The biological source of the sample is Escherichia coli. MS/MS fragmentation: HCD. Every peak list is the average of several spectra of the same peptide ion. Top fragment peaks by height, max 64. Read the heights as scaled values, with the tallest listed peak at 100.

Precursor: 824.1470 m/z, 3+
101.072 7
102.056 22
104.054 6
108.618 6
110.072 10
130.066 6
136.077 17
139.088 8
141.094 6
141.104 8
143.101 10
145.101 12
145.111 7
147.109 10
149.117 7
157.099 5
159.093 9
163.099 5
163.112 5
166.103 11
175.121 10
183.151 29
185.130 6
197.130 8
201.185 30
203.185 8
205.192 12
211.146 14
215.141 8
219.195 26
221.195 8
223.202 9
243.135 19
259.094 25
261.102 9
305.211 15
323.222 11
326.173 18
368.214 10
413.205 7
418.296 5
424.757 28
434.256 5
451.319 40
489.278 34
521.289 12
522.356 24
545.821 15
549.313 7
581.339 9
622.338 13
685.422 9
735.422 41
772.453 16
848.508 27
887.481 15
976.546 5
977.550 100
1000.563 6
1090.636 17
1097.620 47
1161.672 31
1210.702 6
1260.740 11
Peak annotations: y1 451.319, y2 522.356, y3 685.422, y4 772.453, y5 887.481, y6 1000.563, y7 1097.620, y7++ 549.313, y8 1210.702, b2 521.289, b3 622.338, b4 735.422, b5 848.508, b6 977.550, b7 1090.636, b8 1161.672, b9 1260.740, int. LP-CO 183.151, int. IA 185.130, int. TL-H2O 197.130, int. LP 211.146, int. TL 215.141, int. LE 243.135, int. PLD 326.173, int. PLDS 413.205, immonium E 102.056, immonium Y 136.077, intact tag 305.211
Top hit: [+304.2054]-TDTLLEIAVLPLDSYAK[+304.2054], confident
Formula: C99[13C]14H188N24[15N]2O34 | Theoretical neutral mass: 2469.4192 Da | Share of listed intensity explained: 60% | Bond coverage: 15 of 16 | Residues the ladder does not order: T1-D2